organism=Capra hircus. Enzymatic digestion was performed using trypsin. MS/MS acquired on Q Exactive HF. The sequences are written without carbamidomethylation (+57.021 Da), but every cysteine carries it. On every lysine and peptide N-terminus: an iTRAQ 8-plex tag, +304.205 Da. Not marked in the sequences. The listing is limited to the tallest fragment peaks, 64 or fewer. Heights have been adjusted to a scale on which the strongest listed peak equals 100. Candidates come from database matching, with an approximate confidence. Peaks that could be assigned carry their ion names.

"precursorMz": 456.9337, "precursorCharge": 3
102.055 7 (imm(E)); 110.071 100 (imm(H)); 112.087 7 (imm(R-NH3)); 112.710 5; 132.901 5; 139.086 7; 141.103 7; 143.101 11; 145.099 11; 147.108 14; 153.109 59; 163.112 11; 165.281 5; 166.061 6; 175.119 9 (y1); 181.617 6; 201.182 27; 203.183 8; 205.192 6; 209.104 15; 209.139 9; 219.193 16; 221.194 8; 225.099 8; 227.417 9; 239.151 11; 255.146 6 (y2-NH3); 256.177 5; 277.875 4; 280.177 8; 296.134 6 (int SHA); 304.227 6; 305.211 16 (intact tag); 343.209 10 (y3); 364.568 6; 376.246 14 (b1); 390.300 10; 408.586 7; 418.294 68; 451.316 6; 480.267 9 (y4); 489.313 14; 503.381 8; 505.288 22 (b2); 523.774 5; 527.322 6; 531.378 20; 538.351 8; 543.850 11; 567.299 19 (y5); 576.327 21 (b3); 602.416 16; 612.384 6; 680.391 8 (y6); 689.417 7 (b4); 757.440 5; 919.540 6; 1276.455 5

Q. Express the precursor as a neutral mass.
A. A neutral mass of 1367.779 Da follows from (m/z − 1.00728) × 3.

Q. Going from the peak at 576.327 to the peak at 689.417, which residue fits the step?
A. The gap amounts to 113.090; the matching residue is leucine or isoleucine (L/I) at residue mass 113.084.

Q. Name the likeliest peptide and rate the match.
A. AEALLSHAPR
Confidence: near certain, 99%

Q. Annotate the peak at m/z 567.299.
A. m/z 567.299, ion y5, the last 5 residues (SHAPR), charge 1+.